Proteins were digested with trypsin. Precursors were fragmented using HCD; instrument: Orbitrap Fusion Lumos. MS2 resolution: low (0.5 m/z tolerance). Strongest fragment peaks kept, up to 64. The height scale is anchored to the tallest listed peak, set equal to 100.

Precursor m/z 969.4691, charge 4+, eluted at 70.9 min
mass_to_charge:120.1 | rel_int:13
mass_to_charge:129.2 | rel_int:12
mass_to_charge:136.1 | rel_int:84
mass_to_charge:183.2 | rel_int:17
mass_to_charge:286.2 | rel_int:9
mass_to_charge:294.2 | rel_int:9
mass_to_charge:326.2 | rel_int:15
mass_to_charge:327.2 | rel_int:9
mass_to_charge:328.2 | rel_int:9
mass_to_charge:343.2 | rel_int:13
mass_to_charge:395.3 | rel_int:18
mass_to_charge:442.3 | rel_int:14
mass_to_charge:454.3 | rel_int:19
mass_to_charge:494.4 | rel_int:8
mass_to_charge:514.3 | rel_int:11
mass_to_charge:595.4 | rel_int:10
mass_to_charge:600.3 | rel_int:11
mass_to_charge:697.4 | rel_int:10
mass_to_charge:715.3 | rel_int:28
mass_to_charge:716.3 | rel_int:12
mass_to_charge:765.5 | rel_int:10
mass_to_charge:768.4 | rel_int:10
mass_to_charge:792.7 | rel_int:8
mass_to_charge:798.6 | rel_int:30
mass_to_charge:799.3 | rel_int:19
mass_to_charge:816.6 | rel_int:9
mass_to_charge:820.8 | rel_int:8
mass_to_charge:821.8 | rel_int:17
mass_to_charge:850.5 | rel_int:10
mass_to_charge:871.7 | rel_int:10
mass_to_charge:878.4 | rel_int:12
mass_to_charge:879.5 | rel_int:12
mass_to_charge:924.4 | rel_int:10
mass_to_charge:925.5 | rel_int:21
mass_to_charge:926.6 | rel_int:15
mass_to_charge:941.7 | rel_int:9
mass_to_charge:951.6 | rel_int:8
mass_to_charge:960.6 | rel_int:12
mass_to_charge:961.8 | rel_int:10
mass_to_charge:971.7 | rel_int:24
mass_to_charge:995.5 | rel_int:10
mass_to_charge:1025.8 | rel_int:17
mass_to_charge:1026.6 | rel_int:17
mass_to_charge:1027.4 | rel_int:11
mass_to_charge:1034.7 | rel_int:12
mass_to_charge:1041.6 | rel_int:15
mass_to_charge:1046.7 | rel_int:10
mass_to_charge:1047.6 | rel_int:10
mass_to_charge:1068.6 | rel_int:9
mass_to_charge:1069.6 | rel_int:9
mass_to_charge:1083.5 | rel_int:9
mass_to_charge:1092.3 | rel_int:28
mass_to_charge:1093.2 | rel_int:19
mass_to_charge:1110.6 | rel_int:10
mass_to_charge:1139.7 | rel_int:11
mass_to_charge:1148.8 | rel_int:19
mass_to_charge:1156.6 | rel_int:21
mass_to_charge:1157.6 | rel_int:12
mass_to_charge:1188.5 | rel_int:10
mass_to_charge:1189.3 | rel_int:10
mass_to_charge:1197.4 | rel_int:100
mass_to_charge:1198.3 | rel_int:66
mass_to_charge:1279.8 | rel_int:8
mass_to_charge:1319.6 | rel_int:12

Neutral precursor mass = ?
By the relation M = (m/z − 1.00728) × 4, M is 3873.847 Da.

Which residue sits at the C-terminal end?
K, lysine.

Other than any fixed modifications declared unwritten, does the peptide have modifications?
None to report.

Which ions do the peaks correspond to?
ion	m/z
y2	294.2
y3	395.3
y4	494.4
y5	595.4
y9	995.5
y10	1110.6
y15++	871.7
y18++	1034.7
y19++	1092.3
y20++	1148.8
y21++	1197.4
b3	328.2
b4	442.3
b11	1041.6
b12	1156.6
b13	1319.6
y1-H2O	129.2
imm. F	120.1
imm. Y	136.1
b12 isotope	1157.6

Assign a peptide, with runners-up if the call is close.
{"VDLNPGSATADDYYPLDQPTIQFDKDATEVTVTFK": "99%"}

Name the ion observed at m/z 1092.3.
The peak at m/z 1092.3 is y19++: the last 19 residues (DQPTIQFDKDATEVTVTFK), charge 2+.